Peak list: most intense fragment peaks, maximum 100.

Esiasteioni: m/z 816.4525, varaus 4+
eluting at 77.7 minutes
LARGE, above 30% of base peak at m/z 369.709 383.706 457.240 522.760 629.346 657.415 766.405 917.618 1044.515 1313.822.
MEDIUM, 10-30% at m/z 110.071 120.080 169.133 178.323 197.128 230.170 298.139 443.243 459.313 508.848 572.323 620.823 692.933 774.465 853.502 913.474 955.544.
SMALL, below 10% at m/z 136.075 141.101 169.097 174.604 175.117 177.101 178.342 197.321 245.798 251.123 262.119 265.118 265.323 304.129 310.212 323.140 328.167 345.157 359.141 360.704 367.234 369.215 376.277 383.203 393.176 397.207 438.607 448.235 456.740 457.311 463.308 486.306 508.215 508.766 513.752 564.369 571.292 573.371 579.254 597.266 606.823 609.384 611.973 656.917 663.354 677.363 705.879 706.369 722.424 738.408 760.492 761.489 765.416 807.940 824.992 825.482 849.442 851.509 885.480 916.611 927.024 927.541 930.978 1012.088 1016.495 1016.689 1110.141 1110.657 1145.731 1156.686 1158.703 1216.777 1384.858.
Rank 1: (tmt)-LNDGHFMPVLGFGTYAPAEVPK(tmt)SK(tmt), almost certain
Molecular formula: C143[13C]12H239N32[15N]3O39S
Calculated mass: 3261.7829 Da
Bonds covered: 20 of 23
Peak assignments: immonium H (110.071) | immonium F (120.080) | immonium Y (136.075) | AP-28 internal (141.101) | AP internal (169.097) | PV-28 internal (169.133) | PV internal (197.128) | tag ion (230.170) | GFG internal (262.119) | TY internal (265.118) | PAE internal (298.139) | PVL internal (310.212) | MPV internal (328.167) | PVLG internal (367.234) | y1 (376.277) | b5^2+ (383.706) | GTYA internal (393.176) | PAEV internal (397.207) | y8^3+ (438.607) | b6-18^2+ (448.235) | b6^2+ (457.240) | y4^2+ (459.313) | y2 (463.308) | y5^2+ (508.848) | b7-18^2+ (513.752) | b7^2+ (522.760) | y6-18^2+ (564.369) | b8^2+ (571.292) | b3 (572.323) | y6^2+ (573.371) | b9^2+ (620.823) | b4 (629.346) | y8^2+ (657.415) | b10^2+ (677.363) | y9^2+ (692.933) | b11^2+ (705.879) | a5 (738.408) | b5 (766.405) | y10^2+ (774.465) | y11^2+ (824.992) | b14-18^2+ (849.442) | y12^2+ (853.502) | a6 (885.480) | b6 (913.474) | y4 (917.618) | b15-18^2+ (930.978) | y14^2+ (955.544) | y15^2+ (1012.088) | y5 (1016.689) | b7 (1044.515) | y17^2+ (1110.141) | y6 (1145.731) | y7 (1216.777) | y8 (1313.822) | y9 (1384.858)

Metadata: Taxonomy: Homo sapiens. The proteins had been digested by trypsin. Setup: Orbitrap Fusion Lumos, HCD.